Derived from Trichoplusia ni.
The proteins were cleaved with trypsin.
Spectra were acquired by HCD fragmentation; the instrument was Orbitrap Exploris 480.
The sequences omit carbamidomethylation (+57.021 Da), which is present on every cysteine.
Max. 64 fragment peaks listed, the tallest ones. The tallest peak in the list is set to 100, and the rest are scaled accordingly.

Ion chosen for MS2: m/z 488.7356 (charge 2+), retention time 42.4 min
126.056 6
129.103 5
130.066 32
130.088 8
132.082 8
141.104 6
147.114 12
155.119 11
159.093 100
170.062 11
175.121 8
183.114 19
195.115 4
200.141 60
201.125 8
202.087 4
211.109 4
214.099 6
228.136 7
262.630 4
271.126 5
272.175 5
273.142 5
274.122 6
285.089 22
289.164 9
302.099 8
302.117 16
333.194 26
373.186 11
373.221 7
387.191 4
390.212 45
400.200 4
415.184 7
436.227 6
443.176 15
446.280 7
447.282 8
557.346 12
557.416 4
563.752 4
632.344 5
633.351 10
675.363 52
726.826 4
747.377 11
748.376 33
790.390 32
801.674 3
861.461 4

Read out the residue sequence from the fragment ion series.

The neutral mass is 975.457 Da for the 2+ precursor at m/z 488.7356.

Starting from water plus a proton (19.018), the y series reads from the C-terminus:
y1 175.121: +156.103 = R
y? 289.164: +114.043 = perhaps N, or G + G
y? 390.212: +101.048 = T
y? 675.363: +285.151 = possibly E + R, or V + W
y? 790.390: +115.027 = D
Going from the last y ion to the whole peptide (MH+): 186.07 = W

Sequence with mass gaps: WD(285.151 Da)T(114.043 Da)R.

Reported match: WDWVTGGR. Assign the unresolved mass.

Gap 285.151 -> WV (285.148)
Gap 114.043 -> GG (114.043)
Peptide mass: 975.456 Da (calculated).

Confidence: firm, 98%
Peak labels: immonium W = 159.09, y1 = 175.12, a2 = 274.12, y3 = 289.16, b2 = 302.12, y4-NH3 = 373.19, y4 = 390.21, y6 = 675.36, y7 = 790.39